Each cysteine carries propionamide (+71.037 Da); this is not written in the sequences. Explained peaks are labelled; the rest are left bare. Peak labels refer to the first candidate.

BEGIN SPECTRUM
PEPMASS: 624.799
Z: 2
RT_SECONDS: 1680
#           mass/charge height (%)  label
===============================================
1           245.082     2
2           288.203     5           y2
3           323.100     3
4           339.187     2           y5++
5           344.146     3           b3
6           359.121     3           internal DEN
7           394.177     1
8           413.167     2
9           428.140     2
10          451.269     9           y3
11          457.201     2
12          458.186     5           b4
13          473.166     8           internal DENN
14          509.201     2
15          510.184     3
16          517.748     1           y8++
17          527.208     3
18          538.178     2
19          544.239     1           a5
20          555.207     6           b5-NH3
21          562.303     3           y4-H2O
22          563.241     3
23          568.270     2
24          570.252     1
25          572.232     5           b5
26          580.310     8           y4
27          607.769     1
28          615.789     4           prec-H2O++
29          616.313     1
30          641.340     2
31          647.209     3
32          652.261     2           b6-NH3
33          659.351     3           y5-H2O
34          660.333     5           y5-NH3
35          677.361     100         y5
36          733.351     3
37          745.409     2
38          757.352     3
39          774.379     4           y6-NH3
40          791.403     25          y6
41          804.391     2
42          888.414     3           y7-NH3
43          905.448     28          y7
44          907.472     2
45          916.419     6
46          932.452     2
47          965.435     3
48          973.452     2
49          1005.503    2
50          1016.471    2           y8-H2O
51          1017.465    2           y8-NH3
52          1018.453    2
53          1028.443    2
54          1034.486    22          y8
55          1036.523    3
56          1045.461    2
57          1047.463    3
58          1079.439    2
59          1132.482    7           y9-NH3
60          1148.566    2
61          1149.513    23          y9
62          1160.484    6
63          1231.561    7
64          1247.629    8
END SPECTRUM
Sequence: VDENNPEYLR [high, 99%]
Share of listed intensity explained: 75%; Bonds covered: 8 of 9; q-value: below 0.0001

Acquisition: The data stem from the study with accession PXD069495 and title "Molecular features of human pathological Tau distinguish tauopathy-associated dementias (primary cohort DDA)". Taxonomy: Homo sapiens. Proteins were proteolysed with trypsin. Instrument | timsTOF Pro.